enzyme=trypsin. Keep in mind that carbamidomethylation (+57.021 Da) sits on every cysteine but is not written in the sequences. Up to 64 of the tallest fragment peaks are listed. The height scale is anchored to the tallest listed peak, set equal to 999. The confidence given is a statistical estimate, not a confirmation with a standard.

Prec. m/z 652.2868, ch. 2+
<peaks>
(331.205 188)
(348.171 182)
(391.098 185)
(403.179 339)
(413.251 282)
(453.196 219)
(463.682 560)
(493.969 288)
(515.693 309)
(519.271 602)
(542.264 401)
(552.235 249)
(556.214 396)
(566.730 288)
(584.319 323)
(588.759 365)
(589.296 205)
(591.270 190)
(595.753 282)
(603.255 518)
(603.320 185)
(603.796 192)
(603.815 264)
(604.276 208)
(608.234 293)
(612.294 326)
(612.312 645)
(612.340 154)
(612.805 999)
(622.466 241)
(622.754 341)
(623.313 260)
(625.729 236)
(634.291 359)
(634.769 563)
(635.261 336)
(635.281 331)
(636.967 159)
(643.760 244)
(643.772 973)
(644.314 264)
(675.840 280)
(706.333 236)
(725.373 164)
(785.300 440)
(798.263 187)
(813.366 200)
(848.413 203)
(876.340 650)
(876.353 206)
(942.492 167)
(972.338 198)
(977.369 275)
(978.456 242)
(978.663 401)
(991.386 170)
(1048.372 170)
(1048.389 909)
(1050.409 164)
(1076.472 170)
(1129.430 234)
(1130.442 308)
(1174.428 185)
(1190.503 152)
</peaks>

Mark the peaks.
519.271 y4
876.340 y6
991.386 y7
1048.389 y8
542.264 b5
785.300 b6
1129.430 b9
515.693 y8-18(2+)
556.214 b9-18(2+)
643.772 precursor-17(2+)
1130.442 b9 isotope

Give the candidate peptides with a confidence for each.
- VRGDNY(+79.97)CALR [99%]

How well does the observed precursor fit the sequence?
Since the calculated m/z is 652.2843, the error works out to +3.9 ppm.

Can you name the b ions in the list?
b5, b6 and b9.